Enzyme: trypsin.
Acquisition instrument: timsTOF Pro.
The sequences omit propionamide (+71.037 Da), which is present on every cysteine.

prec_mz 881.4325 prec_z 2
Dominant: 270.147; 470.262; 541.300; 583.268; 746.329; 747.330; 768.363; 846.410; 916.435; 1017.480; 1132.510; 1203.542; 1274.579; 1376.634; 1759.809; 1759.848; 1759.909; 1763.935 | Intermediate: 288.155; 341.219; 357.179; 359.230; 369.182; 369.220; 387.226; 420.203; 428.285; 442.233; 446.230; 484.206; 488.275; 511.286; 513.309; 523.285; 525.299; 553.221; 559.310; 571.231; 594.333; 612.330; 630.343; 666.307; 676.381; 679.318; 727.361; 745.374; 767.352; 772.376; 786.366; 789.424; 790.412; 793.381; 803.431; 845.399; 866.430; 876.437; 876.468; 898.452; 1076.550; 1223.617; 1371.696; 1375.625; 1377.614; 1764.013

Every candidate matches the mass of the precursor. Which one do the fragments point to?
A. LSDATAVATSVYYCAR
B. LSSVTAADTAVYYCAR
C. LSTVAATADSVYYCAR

B fits best.

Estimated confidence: very high, 99%
Explained peaks: 270.147 (b3-H2O), 288.155 (b3), 359.230 (a4), 369.220 (b4-H2O), 387.226 (b4), 420.203 (y3), 470.262 (b5-H2O), 488.275 (b5), 541.300 (b6-H2O), 559.310 (b6), 583.268 (y4), 612.330 (b7-H2O), 630.343 (b7), 679.318 (y12-H2O^2+), 727.361 (b8-H2O), 745.374 (b8), 746.329 (y5), 772.376 (y14-H2O^2+), 845.399 (y6), 846.410 (b9), 916.435 (y7), 1017.480 (y8), 1132.510 (y9), 1203.542 (y10), 1274.579 (y11), 1375.625 (y12)